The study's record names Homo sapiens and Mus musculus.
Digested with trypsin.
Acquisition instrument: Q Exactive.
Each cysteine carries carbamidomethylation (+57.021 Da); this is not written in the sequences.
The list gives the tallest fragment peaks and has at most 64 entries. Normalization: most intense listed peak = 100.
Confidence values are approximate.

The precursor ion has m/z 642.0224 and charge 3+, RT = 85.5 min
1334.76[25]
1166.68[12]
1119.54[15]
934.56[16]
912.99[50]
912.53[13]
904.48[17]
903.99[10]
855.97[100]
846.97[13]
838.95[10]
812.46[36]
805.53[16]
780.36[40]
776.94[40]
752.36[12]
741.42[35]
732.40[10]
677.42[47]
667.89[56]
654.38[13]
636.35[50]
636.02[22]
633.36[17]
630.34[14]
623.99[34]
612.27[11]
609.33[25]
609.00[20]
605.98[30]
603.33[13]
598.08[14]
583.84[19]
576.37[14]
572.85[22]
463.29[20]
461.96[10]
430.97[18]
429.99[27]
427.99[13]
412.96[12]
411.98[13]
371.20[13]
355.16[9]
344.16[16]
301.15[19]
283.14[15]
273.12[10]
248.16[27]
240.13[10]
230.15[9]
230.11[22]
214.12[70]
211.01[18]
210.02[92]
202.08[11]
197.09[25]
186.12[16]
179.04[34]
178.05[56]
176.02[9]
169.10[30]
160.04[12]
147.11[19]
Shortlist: {"VNSAAFPAPIEKTISKTK, carrying a sodium ion in place of a proton (+21.982 Da) at an undetermined site": "90%"}
Labelled peaks: 147.11: y1, 169.10: internal PA, 186.12: a2, 197.09: b2-NH3, 202.08: internal NS, 214.12: b2, 230.11: internal SAA, 230.15: y2-H2O, 248.16: y2, 273.12: internal NSA, 283.14: b3-H2O, 301.15: b3, 344.16: internal NSAA, 355.16: b4-NH3, 463.29: y4, 576.37: y5, 583.84: y10++, 609.00: y17+++, 609.33: y17+++ 13C, 636.02: parent-H2O+++, 636.35: parent-NH3+++, 667.89: y12++, 677.42: y6, 741.42: y13++, 776.94: y14++, 812.46: y15++, 838.95: b16++, 846.97: y16-H2O++, 855.97: y16++, 903.99: y17-H2O++, 904.48: y17-NH3++, 912.99: y17++, 1119.54: b11, 1166.68: y10, 1334.76: y12